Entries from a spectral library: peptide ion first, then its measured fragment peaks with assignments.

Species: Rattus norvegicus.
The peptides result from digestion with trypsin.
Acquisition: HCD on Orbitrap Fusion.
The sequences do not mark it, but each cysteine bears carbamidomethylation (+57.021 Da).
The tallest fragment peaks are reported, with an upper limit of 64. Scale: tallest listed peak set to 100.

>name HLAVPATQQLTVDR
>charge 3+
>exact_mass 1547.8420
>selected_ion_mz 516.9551
#m/z	I(rel)	Annotation
421.26	100	b4
490.26	78	y4
603.35	76	y5
731.40	67	y6
756.38	51
175.12	48	y1
589.35	48	b6
760.40	37
202.08	35
416.26	26
543.25	26
251.15	26	b2
322.19	25	b3
110.07	22	Imm-H
120.08	21
288.20	21
259.66	19	b5^2
314.10	18
487.73	17
974.45	17
389.21	17	y3
159.09	17
714.38	16	y6-NH3
185.05	16
336.70	16	b7-H2O^2
157.06	16
773.40	16
887.43	16
460.72	15
825.42	15
859.46	15	y7
345.21	14
842.45	13
131.12	13
244.09	13
738.34	13
400.72	13	b8-H2O^2
602.34	13
252.14	12
274.12	12
444.22	12
230.11	11	internal TQ
331.12	11
690.39	11	b7
672.38	11	b7-H2O
920.44	11
505.27	11
115.05	10
739.36	10
130.07	10
574.32	10
818.45	10	b8
223.16	10	a2
216.10	9
421.73	9
345.70	9	b7^2
187.15	9
147.11	9
708.35	8
487.29	8
534.24	8
956.44	8
716.38	8
212.10	8	internal TQ-H2O
Posterior probability: 0.99

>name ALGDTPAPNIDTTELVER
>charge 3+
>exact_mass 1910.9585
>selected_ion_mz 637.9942
#m/z	I(rel)	Annotation
962.48	100	y8
157.13	100	a2
847.45	80	y7
746.40	68	y6
645.36	65	y5
516.31	51	y4
643.83	48	y11^2
626.31	44	b7
212.10	42	internal PN
185.13	41	b2
403.23	40	y3
608.30	39	b7-H2O
634.83	38	y11-H2O^2
440.21	36	b5-H2O
458.22	34	b5
837.41	34	b9
1286.67	25
944.47	22	y8-H2O
1075.56	22	y9
175.12	20	y1
772.39	19
777.39	19
1268.65	18	y11-H2O
304.16	17	y2
1189.61	17	y10
169.10	16	internal PA
274.10	15	internal GDT
586.33	15
327.13	12
325.19	11	internal PNI
1065.52	11	b11
727.88	10	y13^2
718.87	10	y13-H2O^2
357.18	10	b4
423.19	10
380.19	9	internal PAPN
625.82	9
820.40	9
748.39	9
710.37	9
690.35	8
217.08	8	internal DT
203.10	8	internal TT
286.14	8	internal LGD
657.37	7
747.89	7
424.18	7
1057.55	7	y9-H2O
819.40	7	b9-H2O
242.15	7	b3
479.26	7
493.28	7	internal PAPNI
555.28	6	b6
1357.69	6	y12
769.89	6	y14-NH3^2
141.10	6	internal PA-CO
229.12	6	internal ID
709.36	6
950.50	6	b10
345.14	6
231.10	6	internal TE
885.47	6
691.35	6
157.15	6
Posterior probability: 0.99

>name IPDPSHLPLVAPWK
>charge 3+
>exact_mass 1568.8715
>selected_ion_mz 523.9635
#m/z	I(rel)	Annotation
810.49	100	y7
647.31	56	b6
430.24	50	y3
405.75	50	y7^2
622.86	41	y11^2
728.90	33	y13^2
534.23	27	internal PDPSH
324.16	27	b6^2
501.28	25	y4
600.35	25	y5
183.15	22	a2
211.14	19	b2
213.09	18	internal PD
619.32	17	a6
435.23	16	internal PSHL
486.60	15	y13^3 M+1
713.43	15	y6
267.62	15
680.37	14	y12^2
486.27	14	y13^3
185.09	14	internal PS
147.11	13	y1
760.40	13	b7
923.57	11	y8
284.14	11	internal PW
110.07	11	Imm-H
310.16	10
322.15	9	internal PSH
1027.56	8
129.10	8	y1-H2O
506.23	7
732.40	7	a7
878.45	7
333.19	7	y2
429.23	7	b8^2
530.82	6	y9^2
253.62	6
130.09	6	y1-NH3
256.14	6	internal PW-CO
550.26	6
516.22	5
629.31	5	b6-H2O
381.25	5	internal PLVA
251.15	5	internal HL
143.12	5
1244.72	5	y11
372.69	5
366.18	4
574.33	4	y10^2
815.48	4
744.44	4
514.28	4
310.21	4	internal PLV
304.14	4	internal PSH-H2O
733.41	4
120.08	4
485.77	4	b9^2
584.34	4
159.09	4	Imm-W
930.51	3
630.30	3
548.32	3
136.08	3
437.18	3	internal DPSH
Posterior probability: 0.99